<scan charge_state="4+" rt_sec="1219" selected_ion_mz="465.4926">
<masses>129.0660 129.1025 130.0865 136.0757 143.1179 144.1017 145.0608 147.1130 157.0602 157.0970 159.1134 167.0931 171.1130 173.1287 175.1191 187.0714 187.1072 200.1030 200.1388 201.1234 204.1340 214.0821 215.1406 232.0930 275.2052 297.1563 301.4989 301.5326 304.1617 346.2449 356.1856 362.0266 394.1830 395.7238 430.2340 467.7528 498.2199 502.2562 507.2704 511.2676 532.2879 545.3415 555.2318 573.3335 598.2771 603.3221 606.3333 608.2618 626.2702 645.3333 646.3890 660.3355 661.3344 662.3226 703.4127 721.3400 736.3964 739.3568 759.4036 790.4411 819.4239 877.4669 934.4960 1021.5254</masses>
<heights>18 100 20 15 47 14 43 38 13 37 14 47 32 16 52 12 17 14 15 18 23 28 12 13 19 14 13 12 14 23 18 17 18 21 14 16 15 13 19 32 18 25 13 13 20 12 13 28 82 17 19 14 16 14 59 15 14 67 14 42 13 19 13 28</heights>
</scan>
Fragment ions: [(129.0660, "AG internal"), (129.1025, "y1-H2O"), (130.0865, "y1-NH3"), (145.0608, "SG internal"), (147.1130, "y1"), (159.1134, "VS-CO internal"), (187.1072, "VS internal"), (200.1030, "AQ internal"), (200.1388, "AK internal"), (214.0821, "SGS-H2O internal"), (232.0930, "SGS internal"), (275.2052, "y2"), (346.2449, "y3"), (395.7238, "y8++"), (430.2340, "y9-H2O++"), (467.7528, "y10++"), (498.2199, "b5"), (502.2562, "y11-H2O++"), (511.2676, "y11++"), (545.3415, "y5"), (555.2318, "b6"), (598.2771, "b14-H2O++"), (608.2618, "b7-H2O"), (626.2702, "b7"), (646.3890, "y6"), (703.4127, "y7"), (721.3400, "b8-H2O"), (739.3568, "b8"), (790.4411, "y8"), (877.4669, "y9"), (934.4960, "y10"), (1021.5254, "y11")]
Rank 1: TMGHAGAIVSGSSGTAQAKK - 99%
Monoisotopic mass: 1857.9367 Da
Matched intensity: 59%
Bonds covered: 14 of 19
Order not fixed by the main ion series: T1-A5, A16-Q17

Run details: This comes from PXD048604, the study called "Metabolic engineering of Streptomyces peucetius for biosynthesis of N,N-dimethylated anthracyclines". Sample species: Streptomyces peucetius subsp. caesius. The digesting enzyme was trypsin. MS2 spectra: HCD, acquired on Q Exactive HF.